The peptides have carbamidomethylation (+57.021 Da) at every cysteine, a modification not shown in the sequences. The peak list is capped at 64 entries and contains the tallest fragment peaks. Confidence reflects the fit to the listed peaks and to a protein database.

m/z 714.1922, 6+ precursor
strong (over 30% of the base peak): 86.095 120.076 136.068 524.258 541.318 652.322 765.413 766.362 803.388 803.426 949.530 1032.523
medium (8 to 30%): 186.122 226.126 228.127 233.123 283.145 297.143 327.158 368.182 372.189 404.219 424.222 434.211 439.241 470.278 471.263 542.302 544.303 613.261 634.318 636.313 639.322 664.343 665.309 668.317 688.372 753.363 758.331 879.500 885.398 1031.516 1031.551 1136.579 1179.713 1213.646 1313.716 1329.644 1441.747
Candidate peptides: {"RALEAFDLDPAQWGVNVQPYSGSPANLAVYTALLQPHDR": 0.90}
Mods: none; Bond coverage: 11 of 38; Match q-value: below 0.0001; Protein match: Serine hydroxymethyltransferase, mitochondrial (SHMT2, P34897); Species: Homo sapiens; Observed mass: 4279.110 Da; Order not shown by the fragments: R1-E4, L8-D9, P10-Q12, W13-V29, Y30-T31, A32-L33, P36-R39
What each peak is:
86.095	imm L/I
283.145	int PAN
470.278	b4
524.258	y4
541.318	b5
634.318	y5-H2O
652.322	y5
664.343	b12 2+
688.372	b6
765.413	y6
803.426	b7
949.530	y8
1031.516	b9
1213.646	y10

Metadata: This one is from Homo sapiens. Sample details: material: induced pluripotent stem cells; strain: 32R1-P32. Protein digestion was performed with trypsin. Instrument used: TripleTOF 5600.